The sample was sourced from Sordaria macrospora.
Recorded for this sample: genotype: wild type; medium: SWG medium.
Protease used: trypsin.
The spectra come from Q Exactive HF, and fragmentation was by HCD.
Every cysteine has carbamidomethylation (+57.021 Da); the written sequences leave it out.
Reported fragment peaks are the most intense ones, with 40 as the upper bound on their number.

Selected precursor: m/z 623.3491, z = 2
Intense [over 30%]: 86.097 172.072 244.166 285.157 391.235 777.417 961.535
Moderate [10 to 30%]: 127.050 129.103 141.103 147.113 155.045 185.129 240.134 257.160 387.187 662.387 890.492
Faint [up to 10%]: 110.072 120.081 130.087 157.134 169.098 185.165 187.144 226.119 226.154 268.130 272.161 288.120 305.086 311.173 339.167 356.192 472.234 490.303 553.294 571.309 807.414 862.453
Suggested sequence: GNIALDTAVFPK (0.99)
Error: +5.7 ppm; Intensity explained: 83%; Backbone bonds with an ion: 9 of 11; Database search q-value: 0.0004; Protein's organism: Sordaria macrospora; Neutral mass: 1244.684 Da; Residues the ladder does not order: G1-N2, T7-A8
Assignments: 172.072 (b2), 86.097 (imm. L/I), 244.166 (y2), 391.235 (y3), 285.157 (b3), 961.535 (y9), 777.417 (y7), 129.103 (y1-18), 147.113 (y1), 890.492 (y8), 257.160 (a3), 185.129 (int IA), 155.045 (b2-17), 662.387 (y6), 387.187 (int DTAV), 120.081 (imm. F), 157.134 (int IA-28), 356.192 (b4), 226.154 (y2-18), 339.167 (b4-17), 272.161 (int TAV), 130.087 (y1-17), 268.130 (b3-17), 490.303 (y4), 288.120 (int DTA)